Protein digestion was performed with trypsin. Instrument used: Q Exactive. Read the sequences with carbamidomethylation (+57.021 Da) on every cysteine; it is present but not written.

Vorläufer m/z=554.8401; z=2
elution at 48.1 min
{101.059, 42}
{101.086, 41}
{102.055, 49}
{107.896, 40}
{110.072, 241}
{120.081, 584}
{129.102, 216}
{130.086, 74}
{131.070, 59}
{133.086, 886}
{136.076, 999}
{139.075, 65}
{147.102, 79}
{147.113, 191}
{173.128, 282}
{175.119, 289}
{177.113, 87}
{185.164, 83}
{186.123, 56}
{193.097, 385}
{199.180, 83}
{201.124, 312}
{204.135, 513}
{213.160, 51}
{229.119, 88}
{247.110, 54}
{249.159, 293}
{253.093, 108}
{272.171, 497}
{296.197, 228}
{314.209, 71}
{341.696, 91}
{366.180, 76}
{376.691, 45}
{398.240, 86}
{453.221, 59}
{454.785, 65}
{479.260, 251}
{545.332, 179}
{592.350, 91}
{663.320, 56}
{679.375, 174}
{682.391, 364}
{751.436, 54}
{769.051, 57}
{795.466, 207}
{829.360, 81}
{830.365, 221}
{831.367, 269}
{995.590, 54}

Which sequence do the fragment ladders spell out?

Precursor record: m/z 554.8401 | charge 2+ | neutral mass 1107.666 Da.

y ladder, starting at 19.018 for water plus a proton, read from the C-terminus:
y1 147.113: +128.095 = K
y2 204.135: +57.022 = G
y(n) 545.332: +341.197 = a gap, left open
y(n) 682.391: +137.059 = H
y(n) 795.466: +113.075 = L/I
y(n) 995.590: +200.124 = a gap that may be L/I + S, or T + V (this step gives no order)
The whole peptide (MH+) lies 113.08 above the last y ion, matching L/I

b series, N-terminal end first, starting from the mass of a proton (1.007):
b2 201.124: +200.117 = a gap that may be L/I + S, or T + V (this step gives no order)
b3 314.209: +113.085 = L/I
b(n) 679.375: +365.166 = a gap, left open

Given the precursor mass, the b ion at 201.124 and the y ion at 995.590 break bonds that are 87.03 apart: S
Given the precursor mass, the b ion at 679.375 and the y ion at 545.332 break bonds that are 115.03 apart: D
Given the precursor mass, the b ion at 679.375 and the y ion at 204.135 break bonds that are 226.17 apart: perhaps L/I + L/I

Sequence with mass gaps: LSLLHD(226.17 Da)GK. I and L are not distinguished.

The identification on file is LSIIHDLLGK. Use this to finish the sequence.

226.17: LL, 226.168 by calculation
Peptide mass: 1107.665 Da (calculated).

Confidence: 99%
Annotation: 147.113 -> y1 +K; 204.135 -> y2 +G; 545.332 -> y5 +DLL; 682.391 -> y6 +H; 341.696 -> y6 2+; 795.466 -> y7 +I; 398.240 -> y7 2+; 454.785 -> y8 2+ +I; 995.590 -> y9 +S; 201.124 -> b2 +LS; 314.209 -> b3 +I; 679.375 -> b6 +IHD; 129.102 -> y1-H2O; 130.086 -> y1-NH3; 186.123 -> y2-H2O; 296.197 -> b3-H2O; 173.128 -> a2; 366.180 -> int(IHD); 479.260 -> int(IIHD); 110.072 -> imm H